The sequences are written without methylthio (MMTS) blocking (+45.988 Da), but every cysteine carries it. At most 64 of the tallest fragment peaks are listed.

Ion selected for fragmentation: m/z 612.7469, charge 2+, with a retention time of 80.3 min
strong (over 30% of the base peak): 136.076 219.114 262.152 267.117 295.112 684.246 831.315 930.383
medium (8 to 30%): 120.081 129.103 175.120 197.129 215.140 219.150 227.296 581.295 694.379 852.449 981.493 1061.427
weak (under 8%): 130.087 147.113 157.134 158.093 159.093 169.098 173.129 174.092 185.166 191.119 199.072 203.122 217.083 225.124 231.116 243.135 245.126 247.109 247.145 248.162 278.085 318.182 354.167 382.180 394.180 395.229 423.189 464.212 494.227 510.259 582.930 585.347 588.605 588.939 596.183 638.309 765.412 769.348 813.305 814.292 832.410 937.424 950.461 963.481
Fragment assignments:
m/z 175.120: y1
m/z 262.152: y2
m/z 464.212: y4
m/z 684.246: y6
m/z 831.315: y7
m/z 930.383: y8
m/z 1061.427: y9
m/z 295.112: b2
m/z 394.180: b3
m/z 158.093: y1-17
m/z 245.126: y2-17
m/z 596.183: y5-17
m/z 813.305: y7-18
m/z 814.292: y7-17
m/z 267.117: a2
m/z 191.119: int(FA-28)
m/z 203.122: int(MV-28)
m/z 219.114: int(FA)
m/z 219.150: int(VF-28)
m/z 231.116: int(MV)
m/z 247.145: int(VF)
m/z 318.182: int(VFA)
m/z 120.081: immonium F
m/z 136.076: immonium Y
Interpretation: YMVFACSDSR (confident)
Mods: only the fixed ones; Molecular formula: C51H77N13O16S3; Precursor mass error: +1.6 ppm; Share of listed intensity explained: 76%; Bond coverage: 7 of 9; Precursor neutral mass: 1223.479 Da

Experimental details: The sample was sourced from Arabidopsis thaliana. Recorded for this sample: strain: Col-0; material: seedlings, 7-day-old; extract: streptavidin pull-down of biotinylated proteins, on-bead trypsin digest. Digest: trypsin. Peptides were fragmented with HCD and the spectra were recorded on Orbitrap Exploris 480.